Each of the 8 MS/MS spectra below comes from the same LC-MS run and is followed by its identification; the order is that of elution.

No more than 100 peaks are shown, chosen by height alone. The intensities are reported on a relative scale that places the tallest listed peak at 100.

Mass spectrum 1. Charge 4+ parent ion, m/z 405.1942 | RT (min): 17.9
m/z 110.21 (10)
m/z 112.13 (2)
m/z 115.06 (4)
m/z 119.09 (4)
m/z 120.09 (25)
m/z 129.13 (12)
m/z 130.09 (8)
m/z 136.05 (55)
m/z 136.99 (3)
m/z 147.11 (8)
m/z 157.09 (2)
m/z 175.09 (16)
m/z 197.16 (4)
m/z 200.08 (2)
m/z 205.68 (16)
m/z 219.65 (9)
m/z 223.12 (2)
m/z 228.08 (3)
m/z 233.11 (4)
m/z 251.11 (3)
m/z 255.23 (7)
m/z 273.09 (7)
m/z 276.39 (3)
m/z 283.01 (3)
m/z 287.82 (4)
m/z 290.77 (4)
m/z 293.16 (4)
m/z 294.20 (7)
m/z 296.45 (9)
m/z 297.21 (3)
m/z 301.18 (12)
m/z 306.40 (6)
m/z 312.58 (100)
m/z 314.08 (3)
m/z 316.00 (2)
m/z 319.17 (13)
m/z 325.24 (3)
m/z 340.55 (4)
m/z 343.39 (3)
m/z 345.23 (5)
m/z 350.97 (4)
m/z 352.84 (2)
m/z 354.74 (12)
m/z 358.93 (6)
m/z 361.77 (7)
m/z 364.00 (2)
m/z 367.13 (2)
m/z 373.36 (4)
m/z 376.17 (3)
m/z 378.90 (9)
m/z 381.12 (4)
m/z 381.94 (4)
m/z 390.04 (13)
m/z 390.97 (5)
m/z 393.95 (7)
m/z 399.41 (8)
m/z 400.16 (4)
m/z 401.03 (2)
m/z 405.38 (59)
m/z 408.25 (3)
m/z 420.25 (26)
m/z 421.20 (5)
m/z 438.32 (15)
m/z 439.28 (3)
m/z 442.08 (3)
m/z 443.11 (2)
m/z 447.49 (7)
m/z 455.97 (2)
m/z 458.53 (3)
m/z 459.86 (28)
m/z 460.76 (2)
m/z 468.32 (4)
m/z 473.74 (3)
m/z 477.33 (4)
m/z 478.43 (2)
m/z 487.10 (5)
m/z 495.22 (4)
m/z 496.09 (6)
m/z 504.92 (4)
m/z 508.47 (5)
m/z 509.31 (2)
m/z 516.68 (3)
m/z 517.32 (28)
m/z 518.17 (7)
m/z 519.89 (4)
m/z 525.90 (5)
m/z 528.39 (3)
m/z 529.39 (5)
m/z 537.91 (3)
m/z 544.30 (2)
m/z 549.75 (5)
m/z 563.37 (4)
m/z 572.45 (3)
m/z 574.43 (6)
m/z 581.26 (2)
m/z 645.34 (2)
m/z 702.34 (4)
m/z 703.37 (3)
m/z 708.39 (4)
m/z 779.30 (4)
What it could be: {"HYHAAGAAHGTSYFK": "firm"}
Molecular formula: C74H100N22O20 | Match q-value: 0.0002 | Order not shown by the fragments: H1-Y2, A4-G6, S12-Y13
Fragment assignments: immonium H at 110.21, immonium F at 120.09, y1-18 at 129.13, immonium Y at 136.05, y1 at 147.11, b3(2+) at 219.65, y2 at 294.20, b2 at 301.18, b6(2+) at 319.17, b7(2+) at 354.74, b8(2+) at 390.04, y7(2+) or b3-18 at 420.25, b3 at 438.32, y4 at 544.30, y5 at 645.34, y6 at 702.34, b7 at 708.39, b8 at 779.30

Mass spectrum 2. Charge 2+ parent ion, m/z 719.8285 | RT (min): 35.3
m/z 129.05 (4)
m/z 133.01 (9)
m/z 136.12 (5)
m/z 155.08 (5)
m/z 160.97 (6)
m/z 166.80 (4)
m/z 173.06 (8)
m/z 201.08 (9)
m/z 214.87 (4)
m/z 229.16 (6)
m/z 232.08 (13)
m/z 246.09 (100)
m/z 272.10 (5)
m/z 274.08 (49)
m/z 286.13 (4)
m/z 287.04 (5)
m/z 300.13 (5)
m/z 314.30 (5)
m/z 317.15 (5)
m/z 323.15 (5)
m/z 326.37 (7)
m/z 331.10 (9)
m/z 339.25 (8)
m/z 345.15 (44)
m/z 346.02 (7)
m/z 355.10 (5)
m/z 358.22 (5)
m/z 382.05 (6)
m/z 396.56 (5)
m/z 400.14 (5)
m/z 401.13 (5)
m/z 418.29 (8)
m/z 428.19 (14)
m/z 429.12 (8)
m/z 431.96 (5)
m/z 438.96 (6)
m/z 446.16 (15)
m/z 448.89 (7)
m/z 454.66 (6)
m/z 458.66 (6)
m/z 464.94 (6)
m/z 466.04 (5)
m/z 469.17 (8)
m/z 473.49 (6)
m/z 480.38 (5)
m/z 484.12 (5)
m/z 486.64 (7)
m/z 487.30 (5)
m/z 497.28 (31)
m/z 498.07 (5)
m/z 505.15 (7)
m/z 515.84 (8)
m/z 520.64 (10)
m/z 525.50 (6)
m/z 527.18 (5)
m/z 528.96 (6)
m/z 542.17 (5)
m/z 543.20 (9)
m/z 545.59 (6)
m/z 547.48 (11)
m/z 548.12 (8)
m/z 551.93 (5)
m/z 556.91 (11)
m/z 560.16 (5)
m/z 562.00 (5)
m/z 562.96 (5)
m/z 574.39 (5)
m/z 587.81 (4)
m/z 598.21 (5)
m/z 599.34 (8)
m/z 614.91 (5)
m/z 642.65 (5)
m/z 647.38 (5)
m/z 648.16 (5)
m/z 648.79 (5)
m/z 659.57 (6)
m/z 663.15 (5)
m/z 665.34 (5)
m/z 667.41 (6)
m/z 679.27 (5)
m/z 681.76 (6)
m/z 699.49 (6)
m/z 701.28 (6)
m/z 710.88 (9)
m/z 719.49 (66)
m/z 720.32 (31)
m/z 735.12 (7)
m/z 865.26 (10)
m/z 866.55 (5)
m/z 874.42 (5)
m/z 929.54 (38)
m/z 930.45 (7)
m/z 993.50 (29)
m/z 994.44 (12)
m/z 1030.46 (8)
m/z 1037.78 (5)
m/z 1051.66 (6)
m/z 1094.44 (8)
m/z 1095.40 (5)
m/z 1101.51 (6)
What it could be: {"C[Carbamidomethyl]IATPDM[Oxidation]M[Oxidation]GVVGR": "firm"}
Molecular formula: C57H99N17O20S3 | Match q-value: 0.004 | Source protein: Large ribosomal subunit protein uL1 (rplA, A0ABU5LRZ9) | Order not shown by the fragments: C1-I2, D6-M8, G9-V10, G12-R13
Fragment assignments: a1 at 133.01, y2 at 232.08, a2 at 246.09, b2 at 274.08, a3 at 317.15, y3 at 331.10, b3 at 345.15, b4-18 at 428.19, b4 at 446.16, y5-18 at 469.17, y5 at 487.30, y9(2+) at 497.28, b5 at 543.20, p-18(2+) at 710.88, y9 at 993.50, y9 iso1 at 994.44, y10 at 1094.44, y10 iso1 at 1095.40

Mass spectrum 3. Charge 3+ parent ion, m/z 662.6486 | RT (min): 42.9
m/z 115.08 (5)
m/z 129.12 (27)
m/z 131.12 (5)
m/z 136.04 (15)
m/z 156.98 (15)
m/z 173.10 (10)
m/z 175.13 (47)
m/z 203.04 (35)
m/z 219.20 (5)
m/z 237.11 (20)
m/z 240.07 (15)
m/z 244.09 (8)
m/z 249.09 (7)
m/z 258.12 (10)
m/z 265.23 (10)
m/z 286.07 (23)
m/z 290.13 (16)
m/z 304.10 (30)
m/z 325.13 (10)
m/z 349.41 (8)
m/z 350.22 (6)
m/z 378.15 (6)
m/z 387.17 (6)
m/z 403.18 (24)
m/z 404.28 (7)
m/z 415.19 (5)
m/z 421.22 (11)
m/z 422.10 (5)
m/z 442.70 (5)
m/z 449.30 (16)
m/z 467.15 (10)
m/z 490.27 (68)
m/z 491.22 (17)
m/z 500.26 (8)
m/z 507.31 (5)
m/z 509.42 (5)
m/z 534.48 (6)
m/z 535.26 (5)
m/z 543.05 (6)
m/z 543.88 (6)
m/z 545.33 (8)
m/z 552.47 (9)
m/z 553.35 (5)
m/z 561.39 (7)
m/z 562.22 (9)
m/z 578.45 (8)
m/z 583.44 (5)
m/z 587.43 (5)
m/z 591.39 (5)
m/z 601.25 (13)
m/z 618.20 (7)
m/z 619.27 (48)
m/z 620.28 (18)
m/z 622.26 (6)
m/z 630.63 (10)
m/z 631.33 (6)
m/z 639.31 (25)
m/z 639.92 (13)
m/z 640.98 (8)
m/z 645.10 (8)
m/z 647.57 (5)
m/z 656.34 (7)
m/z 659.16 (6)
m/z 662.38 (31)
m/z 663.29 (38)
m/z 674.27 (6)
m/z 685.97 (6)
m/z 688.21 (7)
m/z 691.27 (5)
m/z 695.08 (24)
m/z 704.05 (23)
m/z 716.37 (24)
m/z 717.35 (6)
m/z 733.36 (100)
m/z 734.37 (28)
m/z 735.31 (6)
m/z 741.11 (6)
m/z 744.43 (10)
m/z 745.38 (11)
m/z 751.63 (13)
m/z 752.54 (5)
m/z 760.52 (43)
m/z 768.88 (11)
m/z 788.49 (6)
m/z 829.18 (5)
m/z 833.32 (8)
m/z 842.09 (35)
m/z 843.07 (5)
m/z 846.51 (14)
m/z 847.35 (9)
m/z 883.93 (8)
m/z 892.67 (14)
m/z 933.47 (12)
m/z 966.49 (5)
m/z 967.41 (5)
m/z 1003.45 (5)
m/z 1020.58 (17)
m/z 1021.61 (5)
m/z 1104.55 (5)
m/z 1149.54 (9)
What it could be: {"SDTYIEKESSINESIDR": "firm"}
Molecular formula: C82H132N22O35 | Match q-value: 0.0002 | Source protein: UvrABC system protein B (uvrB, A0A7Y7QX58) | Order not shown by the fragments: S1-D2
Fragment assignments: immonium Y at 136.04, y1 at 175.13, b2 at 203.04, b3-18 at 286.07, y2 at 290.13, b3 at 304.10, y3 at 403.18, y3 iso1 at 404.28, b4 at 467.15, y4 at 490.27, y4 iso1 at 491.22, y5-18 at 601.25, y5 at 619.27, y5 iso1 at 620.28, y11(2+) at 639.31, b6-18 at 691.27, y12(2+) at 704.05, y6 at 733.36, y6 iso1 at 734.37, y13(2+) at 760.52, y14(2+) at 842.09, y7 at 846.51, y7 iso1 at 847.35, y15(2+) at 892.67, y8 at 933.47, b8 at 966.49, y9-17 at 1003.45, y9 at 1020.58, y9 iso1 at 1021.61, y10 at 1149.54

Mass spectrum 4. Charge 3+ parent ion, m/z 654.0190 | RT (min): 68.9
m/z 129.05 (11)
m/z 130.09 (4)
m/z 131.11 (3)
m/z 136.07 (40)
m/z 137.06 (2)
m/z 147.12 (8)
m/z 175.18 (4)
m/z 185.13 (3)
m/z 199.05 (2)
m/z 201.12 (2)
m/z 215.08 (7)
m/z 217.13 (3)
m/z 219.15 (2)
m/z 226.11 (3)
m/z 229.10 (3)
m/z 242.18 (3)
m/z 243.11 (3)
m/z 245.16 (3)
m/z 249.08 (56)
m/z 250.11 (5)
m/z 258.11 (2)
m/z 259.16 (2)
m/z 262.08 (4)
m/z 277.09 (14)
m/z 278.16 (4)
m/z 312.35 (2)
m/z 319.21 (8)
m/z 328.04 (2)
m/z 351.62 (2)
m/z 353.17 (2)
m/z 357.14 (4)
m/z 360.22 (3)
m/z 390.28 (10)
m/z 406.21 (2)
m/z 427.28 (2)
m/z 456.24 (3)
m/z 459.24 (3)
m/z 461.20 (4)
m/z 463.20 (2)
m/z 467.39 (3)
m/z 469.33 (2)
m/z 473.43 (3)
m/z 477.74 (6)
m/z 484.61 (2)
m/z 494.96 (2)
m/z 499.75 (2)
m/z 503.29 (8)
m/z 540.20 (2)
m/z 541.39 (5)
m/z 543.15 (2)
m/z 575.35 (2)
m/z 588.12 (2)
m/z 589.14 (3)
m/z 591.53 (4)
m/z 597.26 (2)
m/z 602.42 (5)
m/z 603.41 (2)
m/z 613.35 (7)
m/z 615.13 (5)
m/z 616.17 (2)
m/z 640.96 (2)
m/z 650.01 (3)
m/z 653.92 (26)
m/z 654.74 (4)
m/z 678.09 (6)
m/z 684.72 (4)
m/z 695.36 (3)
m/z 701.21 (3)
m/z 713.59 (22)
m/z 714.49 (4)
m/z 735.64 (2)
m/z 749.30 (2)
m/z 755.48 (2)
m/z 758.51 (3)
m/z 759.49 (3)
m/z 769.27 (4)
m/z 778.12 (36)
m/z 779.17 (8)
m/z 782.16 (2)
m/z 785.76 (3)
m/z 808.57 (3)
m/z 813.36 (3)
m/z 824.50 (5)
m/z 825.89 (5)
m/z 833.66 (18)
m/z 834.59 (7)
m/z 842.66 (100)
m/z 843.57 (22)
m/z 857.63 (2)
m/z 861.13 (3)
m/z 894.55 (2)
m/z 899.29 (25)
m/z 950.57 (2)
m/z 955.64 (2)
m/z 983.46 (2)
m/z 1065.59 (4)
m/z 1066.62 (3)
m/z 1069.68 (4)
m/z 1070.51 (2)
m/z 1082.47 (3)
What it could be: {"YLEEAERPTLGVVLAGDK": "firm"}
Molecular formula: C87H142N22O29 | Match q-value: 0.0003 | Source protein: Phenylalanine--tRNA ligase beta subunit (pheT, A0ABU5LQX9) | Order not shown by the fragments: A5-E6, P8-L10, G11-V12
Fragment assignments: y1-18 at 129.05, immonium Y at 136.07, y1 at 147.12, y2-17 at 245.16, a2 at 249.08, y2 at 262.08, b2 at 277.09, y3 at 319.21, y4 at 390.28, b3 at 406.21, y5 at 503.29, y6 at 602.42, y6 iso1 at 603.41, y12(2+) at 613.35, y14(2+) at 713.59, y8 at 758.51, y15(2+) at 778.12, y16-18(2+) at 833.66, y16(2+) at 842.66, y17(2+) at 899.29, y11 at 1069.68, y11 iso1 at 1070.51

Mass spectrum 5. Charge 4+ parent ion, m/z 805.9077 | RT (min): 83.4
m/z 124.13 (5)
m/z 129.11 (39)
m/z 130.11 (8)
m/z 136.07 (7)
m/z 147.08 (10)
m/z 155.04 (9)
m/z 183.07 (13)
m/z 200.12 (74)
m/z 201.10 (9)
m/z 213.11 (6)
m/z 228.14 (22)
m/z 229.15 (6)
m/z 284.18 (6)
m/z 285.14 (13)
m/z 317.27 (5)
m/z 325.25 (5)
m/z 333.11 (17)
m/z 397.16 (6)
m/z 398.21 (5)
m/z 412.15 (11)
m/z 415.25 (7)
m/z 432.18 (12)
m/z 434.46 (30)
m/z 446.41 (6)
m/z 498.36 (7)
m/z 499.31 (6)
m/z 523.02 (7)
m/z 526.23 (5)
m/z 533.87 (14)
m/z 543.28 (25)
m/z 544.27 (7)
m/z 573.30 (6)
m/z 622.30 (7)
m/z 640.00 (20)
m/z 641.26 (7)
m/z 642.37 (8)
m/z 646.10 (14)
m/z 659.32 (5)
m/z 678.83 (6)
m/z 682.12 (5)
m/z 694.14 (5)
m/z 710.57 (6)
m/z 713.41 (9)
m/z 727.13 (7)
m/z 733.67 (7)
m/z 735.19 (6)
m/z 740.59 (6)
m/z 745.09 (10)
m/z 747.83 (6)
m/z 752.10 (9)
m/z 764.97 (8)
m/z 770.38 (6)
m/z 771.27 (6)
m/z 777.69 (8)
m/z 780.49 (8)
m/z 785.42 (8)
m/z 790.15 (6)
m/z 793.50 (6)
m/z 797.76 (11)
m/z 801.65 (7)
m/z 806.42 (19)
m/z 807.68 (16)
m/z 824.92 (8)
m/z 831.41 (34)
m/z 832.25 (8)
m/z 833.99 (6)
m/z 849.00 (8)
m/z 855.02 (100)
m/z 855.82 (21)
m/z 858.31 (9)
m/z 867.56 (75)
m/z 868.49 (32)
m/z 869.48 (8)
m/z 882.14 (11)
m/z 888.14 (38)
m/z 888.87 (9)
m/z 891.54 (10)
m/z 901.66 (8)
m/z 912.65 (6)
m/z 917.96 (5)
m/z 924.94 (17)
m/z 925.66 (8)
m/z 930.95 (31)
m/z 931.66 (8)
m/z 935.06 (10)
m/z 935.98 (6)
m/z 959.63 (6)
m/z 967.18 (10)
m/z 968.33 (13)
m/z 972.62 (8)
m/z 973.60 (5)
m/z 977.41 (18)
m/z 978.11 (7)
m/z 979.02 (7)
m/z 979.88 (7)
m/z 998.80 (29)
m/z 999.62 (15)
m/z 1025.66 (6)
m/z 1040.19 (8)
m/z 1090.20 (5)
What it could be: {"NLGM[Oxidation]QVAAQLEDWREANPDAKPGAVPEAVK": "firm"}
Molecular formula: C139H222N40O46S | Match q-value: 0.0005 | Source protein: DNA-directed RNA polymerase subunit beta (rpoB, A0ABU5LLR7) | Order not shown by the fragments: N1-L2, A8-L10, E11-D12, W13-D19, A20-K21, A24-V25, A28-V29
Fragment assignments: y1-18 at 129.11, y1 at 147.08, a2 at 200.12, b2 at 228.14, b3 at 285.14, y3 at 317.27, b4 at 432.18, y9(2+) at 434.46, y4 at 446.41, y11(2+) at 533.87, y5 at 543.28, y5 iso1 at 544.27, y13(2+) or y18-18(3+) at 640.00, b6-18 at 641.26, b6 at 659.32, y7 at 713.41, y8 at 770.38, y23(3+) at 831.41, y24(3+) at 855.02, y9 at 867.56, y9 iso1 at 868.49, y25(3+) at 888.14, y26(3+) at 930.95, y18(2+) at 968.33, y28(3+) at 998.80, y20(2+) at 1090.20

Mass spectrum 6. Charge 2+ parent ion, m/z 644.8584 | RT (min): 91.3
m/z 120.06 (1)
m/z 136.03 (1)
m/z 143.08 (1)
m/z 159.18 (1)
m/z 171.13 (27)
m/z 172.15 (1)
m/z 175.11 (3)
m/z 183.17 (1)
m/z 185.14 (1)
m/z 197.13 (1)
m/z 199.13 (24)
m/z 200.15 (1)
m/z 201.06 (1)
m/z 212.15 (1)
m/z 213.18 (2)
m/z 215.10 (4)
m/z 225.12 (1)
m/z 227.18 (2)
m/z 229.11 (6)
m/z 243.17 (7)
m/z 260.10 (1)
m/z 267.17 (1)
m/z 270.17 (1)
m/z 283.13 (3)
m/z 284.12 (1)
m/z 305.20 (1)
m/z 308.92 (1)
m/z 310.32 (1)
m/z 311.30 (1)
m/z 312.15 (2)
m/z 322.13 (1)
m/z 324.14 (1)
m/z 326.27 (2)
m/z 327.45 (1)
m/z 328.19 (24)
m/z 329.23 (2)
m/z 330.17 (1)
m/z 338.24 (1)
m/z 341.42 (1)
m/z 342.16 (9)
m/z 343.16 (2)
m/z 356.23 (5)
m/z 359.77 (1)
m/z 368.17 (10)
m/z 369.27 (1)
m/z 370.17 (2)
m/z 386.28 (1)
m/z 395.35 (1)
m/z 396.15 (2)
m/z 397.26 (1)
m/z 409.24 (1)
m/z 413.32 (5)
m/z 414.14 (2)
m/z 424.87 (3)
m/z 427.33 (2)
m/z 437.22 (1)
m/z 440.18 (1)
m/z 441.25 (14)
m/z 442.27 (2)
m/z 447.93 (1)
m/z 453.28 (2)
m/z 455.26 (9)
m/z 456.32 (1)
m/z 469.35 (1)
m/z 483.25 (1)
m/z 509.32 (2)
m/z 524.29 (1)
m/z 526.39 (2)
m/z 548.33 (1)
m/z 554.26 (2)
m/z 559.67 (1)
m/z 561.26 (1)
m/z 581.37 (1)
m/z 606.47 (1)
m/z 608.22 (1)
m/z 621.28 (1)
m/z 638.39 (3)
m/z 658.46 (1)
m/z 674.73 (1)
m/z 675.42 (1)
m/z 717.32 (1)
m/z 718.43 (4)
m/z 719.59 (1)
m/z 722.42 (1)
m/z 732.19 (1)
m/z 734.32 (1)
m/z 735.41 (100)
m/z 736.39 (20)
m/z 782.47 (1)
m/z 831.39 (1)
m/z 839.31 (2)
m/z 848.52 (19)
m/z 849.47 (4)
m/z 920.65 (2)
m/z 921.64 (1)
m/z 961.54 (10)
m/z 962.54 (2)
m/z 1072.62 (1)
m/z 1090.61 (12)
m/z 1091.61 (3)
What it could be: {"VVELLPNAMFR": "firm"}
Molecular formula: C59H97N15O15S | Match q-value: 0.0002 | Source protein: Translation initiation factor IF-1 (infA, A0ABU5LUJ0) | Order not shown by the fragments: N7-F10
Fragment assignments: a2 at 171.13, y1 at 175.11, b2 at 199.13, b3 at 328.19, y6(2+) at 368.17, a4 at 413.32, y7(2+) at 424.87, b4 at 441.25, b4 iso1 at 442.27, y5 at 638.39, y6-17 at 718.43, y6-17 iso1 at 719.59, y6 at 735.41, y6 iso1 at 736.39, y7 at 848.52, y7 iso1 at 849.47, y8 at 961.54, y8 iso1 at 962.54, y9 at 1090.61, y9 iso1 at 1091.61

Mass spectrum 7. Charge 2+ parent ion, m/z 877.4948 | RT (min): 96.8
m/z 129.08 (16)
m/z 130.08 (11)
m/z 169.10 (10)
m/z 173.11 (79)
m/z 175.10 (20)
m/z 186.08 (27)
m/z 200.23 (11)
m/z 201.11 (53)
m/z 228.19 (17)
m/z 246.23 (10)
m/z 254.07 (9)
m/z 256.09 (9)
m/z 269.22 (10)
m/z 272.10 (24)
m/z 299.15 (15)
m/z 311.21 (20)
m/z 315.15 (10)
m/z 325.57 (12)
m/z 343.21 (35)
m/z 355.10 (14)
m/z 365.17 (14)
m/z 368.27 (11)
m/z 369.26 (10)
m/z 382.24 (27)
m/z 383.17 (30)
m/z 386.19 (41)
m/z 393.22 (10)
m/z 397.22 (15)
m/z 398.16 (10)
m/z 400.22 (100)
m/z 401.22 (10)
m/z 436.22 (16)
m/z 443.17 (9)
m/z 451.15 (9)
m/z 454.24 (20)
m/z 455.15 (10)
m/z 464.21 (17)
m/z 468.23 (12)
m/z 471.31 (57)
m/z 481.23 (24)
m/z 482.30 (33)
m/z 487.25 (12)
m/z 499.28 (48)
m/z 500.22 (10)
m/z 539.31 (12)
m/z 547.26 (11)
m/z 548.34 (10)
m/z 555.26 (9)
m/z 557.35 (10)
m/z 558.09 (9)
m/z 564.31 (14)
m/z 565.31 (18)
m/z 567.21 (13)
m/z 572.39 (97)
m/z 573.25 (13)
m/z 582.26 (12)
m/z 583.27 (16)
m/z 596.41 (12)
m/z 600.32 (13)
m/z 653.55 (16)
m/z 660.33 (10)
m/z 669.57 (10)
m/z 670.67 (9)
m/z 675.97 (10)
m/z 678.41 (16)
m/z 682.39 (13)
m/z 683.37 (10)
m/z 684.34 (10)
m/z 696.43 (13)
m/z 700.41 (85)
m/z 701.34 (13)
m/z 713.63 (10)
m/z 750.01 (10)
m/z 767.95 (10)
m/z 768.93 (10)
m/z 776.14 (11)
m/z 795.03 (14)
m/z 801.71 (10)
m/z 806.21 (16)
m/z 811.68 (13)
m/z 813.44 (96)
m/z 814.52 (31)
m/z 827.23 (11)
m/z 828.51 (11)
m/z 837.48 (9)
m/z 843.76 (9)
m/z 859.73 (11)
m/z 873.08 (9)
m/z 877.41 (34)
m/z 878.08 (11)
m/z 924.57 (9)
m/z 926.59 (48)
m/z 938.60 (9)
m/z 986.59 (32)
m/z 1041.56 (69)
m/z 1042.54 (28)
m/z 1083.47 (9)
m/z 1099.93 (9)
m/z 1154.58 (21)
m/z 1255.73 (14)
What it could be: {"TVANLTLDILQTAGPAR": "firm"}
Molecular formula: C76H132N22O25 | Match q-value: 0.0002 | Order not shown by the fragments: T1-V2
Fragment assignments: a2 at 173.11, y1 at 175.10, b2 at 201.11, y2 at 246.23, b3-18 at 254.07, b3 at 272.10, y3 at 343.21, b4-18 at 368.27, y4-18 at 382.24, y4-17 at 383.17, b4 at 386.19, y4 at 400.22, y4 iso1 at 401.22, y5-17 at 454.24, y5 at 471.31, b5-18 at 481.23, b5-17 at 482.30, b5 at 499.28, b5 iso1 at 500.22, y6-17 at 555.26, y6 at 572.39, y6 iso1 at 573.25, b6-18 at 582.26, b6-17 at 583.27, b6 at 600.32, y7-18 at 682.39, b7-17 at 696.43, y7 at 700.41, y7 iso1 at 701.34, y8 at 813.44, y8 iso1 at 814.52, b8 at 828.51, y9 at 926.59, y10 at 1041.56, y10 iso1 at 1042.54, y11 at 1154.58, y12 at 1255.73

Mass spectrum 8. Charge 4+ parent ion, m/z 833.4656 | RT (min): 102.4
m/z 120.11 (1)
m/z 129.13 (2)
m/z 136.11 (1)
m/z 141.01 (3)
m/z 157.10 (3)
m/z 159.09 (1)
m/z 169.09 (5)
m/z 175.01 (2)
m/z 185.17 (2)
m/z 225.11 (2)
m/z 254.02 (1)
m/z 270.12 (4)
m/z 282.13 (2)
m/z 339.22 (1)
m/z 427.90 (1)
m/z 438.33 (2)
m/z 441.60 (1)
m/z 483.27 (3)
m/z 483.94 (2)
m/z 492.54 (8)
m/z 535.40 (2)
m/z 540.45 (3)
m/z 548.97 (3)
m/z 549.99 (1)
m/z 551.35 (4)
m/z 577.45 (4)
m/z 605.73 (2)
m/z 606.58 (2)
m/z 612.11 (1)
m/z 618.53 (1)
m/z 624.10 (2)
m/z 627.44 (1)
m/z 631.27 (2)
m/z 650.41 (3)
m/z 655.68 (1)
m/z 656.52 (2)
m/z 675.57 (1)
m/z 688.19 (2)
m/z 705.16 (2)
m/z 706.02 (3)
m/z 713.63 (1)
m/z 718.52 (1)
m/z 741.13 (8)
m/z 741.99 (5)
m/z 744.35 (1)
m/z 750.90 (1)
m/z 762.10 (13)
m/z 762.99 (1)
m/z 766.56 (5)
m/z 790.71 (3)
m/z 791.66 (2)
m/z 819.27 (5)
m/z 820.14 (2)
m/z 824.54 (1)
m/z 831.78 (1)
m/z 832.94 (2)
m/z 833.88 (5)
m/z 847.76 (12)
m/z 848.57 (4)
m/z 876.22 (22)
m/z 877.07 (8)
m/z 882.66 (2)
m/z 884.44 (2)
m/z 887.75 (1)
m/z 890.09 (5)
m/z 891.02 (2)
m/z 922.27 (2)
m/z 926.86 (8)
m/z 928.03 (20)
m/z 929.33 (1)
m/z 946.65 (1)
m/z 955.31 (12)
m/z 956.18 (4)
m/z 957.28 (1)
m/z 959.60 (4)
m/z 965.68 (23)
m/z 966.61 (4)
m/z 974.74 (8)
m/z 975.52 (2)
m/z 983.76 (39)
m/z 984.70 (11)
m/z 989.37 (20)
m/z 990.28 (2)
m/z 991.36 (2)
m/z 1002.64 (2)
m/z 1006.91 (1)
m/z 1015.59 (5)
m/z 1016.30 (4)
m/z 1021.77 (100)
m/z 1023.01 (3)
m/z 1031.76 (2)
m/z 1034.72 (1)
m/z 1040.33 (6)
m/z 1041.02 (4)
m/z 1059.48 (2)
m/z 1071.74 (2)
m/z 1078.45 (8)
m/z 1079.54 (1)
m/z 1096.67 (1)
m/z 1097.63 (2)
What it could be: {"VGLPAIIRPSFTLGGTGGGVAYNREEFIAIVR": "firm"}
Molecular formula: C152H244N42O42 | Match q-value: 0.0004 | Source protein: Carbamoyl phosphate synthase large chain (carB, A0A7Y7QRS0) | Order not shown by the fragments: V1-L3, I7-T12, G15-T16, G17-R32
Fragment assignments: b3 at 270.12, b6 at 551.35, y16(2+) at 876.22, y18(2+) at 955.31, y27(3+) at 965.68, y19(2+) at 983.76, y28(3+) at 989.37, y20(2+) at 1040.33

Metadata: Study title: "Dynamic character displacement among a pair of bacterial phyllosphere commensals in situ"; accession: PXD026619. Organisms in this study: Rhizobium sp. Leaf68 and Sphingomonas sp. Leaf257. enzyme=trypsin. Fragmentation was carried out by HCD, with Orbitrap Fusion as the instrument. Fragments were measured at unit resolution, so match them within 0.5 m/z.